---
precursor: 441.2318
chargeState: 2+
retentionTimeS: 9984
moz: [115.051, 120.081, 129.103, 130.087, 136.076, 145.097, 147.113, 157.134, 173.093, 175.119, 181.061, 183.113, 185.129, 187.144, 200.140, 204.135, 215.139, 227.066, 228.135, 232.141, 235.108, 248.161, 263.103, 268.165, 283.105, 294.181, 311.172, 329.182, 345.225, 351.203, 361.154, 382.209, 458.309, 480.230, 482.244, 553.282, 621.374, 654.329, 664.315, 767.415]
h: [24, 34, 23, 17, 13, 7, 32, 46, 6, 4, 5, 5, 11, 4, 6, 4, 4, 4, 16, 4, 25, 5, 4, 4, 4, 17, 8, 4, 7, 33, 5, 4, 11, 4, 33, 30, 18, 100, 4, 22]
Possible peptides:
1) (carb)-AITAMGFK | 99%
Calculated monoisotopic mass: 880.4477 Da; Error: +1.6 ppm; Protein's organism: Homo sapiens; Precursor neutral mass: 880.449 Da; Stretches of unproven order: none
Annotation: {"y1": 147.113, "y2": 294.181, "y3": 351.203, "y4": 482.244, "y5": 553.282, "y6": 654.329, "y7": 767.415, "b1": 115.051, "b2": 228.135, "b3": 329.182, "y1-H2O": 129.103, "y1-NH3": 130.087, "b3-H2O": 311.172, "b4-H2O": 382.209, "a2": 200.140, "int TA-CO": 145.097, "int TA": 173.093, "int IT-CO": 187.144, "int IT": 215.139, "int TAMG": 361.154, "immonium F": 120.081}

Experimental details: Origin (species): Homo sapiens. Conditions of this sample: strain: HEK293T; material: cells; method: Q Exactive, data-dependent MS/MS. For digestion, trypsin was used. Fragmentation | HCD.